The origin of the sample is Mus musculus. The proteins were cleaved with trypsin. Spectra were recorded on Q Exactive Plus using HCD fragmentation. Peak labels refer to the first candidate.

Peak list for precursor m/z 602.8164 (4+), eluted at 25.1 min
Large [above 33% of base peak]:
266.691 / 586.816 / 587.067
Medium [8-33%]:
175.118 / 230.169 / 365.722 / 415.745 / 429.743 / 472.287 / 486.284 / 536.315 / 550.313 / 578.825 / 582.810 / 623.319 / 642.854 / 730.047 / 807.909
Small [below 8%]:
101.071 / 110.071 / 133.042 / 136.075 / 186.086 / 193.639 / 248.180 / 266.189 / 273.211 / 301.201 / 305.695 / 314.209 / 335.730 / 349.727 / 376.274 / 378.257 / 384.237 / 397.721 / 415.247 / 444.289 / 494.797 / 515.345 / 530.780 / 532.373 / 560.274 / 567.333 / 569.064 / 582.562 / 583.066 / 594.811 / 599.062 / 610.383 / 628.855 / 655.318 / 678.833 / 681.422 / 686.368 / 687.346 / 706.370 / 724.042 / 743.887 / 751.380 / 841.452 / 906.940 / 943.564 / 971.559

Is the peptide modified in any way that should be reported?
Yes, the peptide carries a TMT 6/10/11-plex tag on the N-terminus, carbamidomethylation on C5, oxidation on M14 and a TMT 6/10/11-plex tag on K16.

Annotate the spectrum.
101.07 = imm Q | 133.04 = imm C(cam) | 175.12 = y1 | 193.64 = b1^2 | 230.17 = whole tag | 266.69 = y2^2 | 305.70 = b3-NH3^2 | 314.21 = b3^2 | 349.73 = b4^2 | 365.72 = y4-CH4SO^2 | 397.72 = y4^2 | 429.74 = b5^2 | 486.28 = b6^2 | 515.35 = y2-NH3 | 532.37 = y2 | 550.31 = b7^2 | 578.83 = b8^2 | 586.82 = precursor-CH4SO^4 | 587.07 = precursor-CH4SO^4 iso1 | 610.38 = b3-NH3 | 623.32 = y10-CH4SO^2 | 642.85 = b9^2 | 655.32 = y10^2 | 681.42 = b4-NH3 | 686.37 = b10^2 | 706.37 = b11-NH3^2 | 807.91 = b13^2 | 841.45 = b5-NH3 | 943.56 = a6 | 971.56 = b6

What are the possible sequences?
{"[+229.1629]-RLQAC[+57.0215]LQGQSGADM[+15.9949]DK[+229.1629]R": "high, 99%"}

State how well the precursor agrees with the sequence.
That is an error of -4.2 ppm, since the calculated m/z is 602.8189.

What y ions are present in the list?
y1, y2, y4 and y10.